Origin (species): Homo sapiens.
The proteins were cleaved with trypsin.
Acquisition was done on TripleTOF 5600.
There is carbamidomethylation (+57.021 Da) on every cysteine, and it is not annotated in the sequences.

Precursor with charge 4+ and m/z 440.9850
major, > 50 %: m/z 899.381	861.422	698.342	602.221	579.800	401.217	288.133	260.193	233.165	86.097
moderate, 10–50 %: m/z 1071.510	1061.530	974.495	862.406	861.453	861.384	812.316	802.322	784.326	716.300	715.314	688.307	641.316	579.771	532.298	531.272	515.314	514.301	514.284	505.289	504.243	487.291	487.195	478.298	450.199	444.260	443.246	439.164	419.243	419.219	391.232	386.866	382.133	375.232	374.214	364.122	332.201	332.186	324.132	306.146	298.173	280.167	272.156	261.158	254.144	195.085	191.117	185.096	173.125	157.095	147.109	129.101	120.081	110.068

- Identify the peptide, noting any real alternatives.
  1) IFASIAPSIYGHEDIK	confident

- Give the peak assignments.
  86.097,imm. L/I
579.800,y_10²⁺
401.217,b_4-H2O
260.193,y_2
698.342,y_6
233.165,a_2
861.422,y_7
120.081,imm. F
386.866,y_10³⁺
332.201,b_3
1061.530,y_9
261.158,b_2
514.301,b_5-H2O
487.195,internal YGHE
531.272,y_9²⁺
641.316,y_5
974.495,y_8
324.132,internal GHE
306.146,internal FAS

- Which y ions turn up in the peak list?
  y2, y5, y6, y7, y8, y9 and y10.